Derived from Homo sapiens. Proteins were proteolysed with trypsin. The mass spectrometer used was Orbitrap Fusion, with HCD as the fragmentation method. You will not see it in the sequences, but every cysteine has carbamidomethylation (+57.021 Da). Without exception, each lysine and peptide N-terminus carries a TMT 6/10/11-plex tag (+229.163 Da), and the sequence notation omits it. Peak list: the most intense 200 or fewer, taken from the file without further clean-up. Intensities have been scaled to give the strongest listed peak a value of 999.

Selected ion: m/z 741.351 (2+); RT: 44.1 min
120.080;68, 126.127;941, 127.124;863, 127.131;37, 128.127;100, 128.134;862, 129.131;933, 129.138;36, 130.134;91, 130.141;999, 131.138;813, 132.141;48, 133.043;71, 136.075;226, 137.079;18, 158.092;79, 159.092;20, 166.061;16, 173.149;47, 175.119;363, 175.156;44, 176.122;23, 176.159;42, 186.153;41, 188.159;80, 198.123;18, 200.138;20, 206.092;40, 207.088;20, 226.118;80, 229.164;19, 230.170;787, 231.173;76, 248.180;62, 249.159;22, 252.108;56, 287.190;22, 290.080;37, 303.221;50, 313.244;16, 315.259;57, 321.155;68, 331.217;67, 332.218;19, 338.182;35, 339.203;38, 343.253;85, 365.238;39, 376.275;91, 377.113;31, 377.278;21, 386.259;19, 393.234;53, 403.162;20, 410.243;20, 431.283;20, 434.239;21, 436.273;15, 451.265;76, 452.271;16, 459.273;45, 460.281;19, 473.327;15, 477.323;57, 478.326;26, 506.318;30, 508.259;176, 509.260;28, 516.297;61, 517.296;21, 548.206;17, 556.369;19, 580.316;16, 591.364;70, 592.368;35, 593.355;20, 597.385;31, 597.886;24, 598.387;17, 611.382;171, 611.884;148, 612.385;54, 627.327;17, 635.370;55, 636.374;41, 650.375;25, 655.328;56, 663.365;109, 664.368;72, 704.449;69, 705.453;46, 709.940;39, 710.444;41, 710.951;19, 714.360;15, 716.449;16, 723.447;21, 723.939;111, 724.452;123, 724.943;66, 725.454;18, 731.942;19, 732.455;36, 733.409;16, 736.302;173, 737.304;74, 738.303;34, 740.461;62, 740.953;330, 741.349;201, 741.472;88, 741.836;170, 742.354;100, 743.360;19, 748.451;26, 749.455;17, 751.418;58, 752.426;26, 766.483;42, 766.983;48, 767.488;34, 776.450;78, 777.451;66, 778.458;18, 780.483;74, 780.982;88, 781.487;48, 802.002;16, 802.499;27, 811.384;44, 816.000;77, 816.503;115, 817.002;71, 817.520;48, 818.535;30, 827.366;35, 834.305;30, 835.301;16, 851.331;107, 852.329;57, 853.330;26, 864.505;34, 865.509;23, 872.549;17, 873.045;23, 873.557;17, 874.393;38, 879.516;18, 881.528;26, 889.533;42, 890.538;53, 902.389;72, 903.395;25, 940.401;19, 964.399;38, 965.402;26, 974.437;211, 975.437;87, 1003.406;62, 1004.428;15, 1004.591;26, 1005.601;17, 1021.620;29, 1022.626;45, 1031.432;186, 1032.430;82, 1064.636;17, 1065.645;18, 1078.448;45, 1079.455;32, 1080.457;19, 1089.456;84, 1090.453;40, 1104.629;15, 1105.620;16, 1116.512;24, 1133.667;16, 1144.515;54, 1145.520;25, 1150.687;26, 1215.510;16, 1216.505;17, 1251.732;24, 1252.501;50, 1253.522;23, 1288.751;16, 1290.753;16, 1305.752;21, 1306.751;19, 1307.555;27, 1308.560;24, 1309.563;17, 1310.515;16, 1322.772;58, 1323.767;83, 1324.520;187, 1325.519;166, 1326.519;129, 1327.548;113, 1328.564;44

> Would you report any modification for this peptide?
No reportable modification.

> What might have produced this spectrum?
YDFSCELYR (confidence 0.99)

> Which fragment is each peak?
immonium F 120.080
tag reporter 126.127
tag reporter 127.124
tag reporter 127.131
tag reporter 128.127
tag reporter 128.134
tag reporter 129.131
tag reporter 129.138
tag reporter 130.134
tag reporter 130.141
tag reporter 131.138
tag reporter M+1 132.141
immonium C(cam) 133.043
immonium Y 136.075
immonium Y M+1 137.079
y1-17 158.092
y1 175.119
y1 M+1 176.122
whole tag 230.170
whole tag M+1 231.173
y2-17 321.155
y2 338.182
a1 365.238
internal SCE 377.113
b1 393.234
internal CEL 403.162
y3-17 434.239
y3 451.265
y3 M+1 452.271
b2 508.259
b2 M+1 509.260
a3 627.327
b3 655.328
p^2 741.349
y6 827.366
a5 874.393
b5 902.389
b5 M+1 903.395
y7 974.437
y7 M+1 975.437
b6 1031.432
b6 M+1 1032.430
y8 1089.456
y8 M+1 1090.453
b7 1144.515
b7 M+1 1145.520

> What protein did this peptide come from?
Baculoviral IAP repeat-containing protein 2 (BIRC2, Q13490), residues 41 to 49.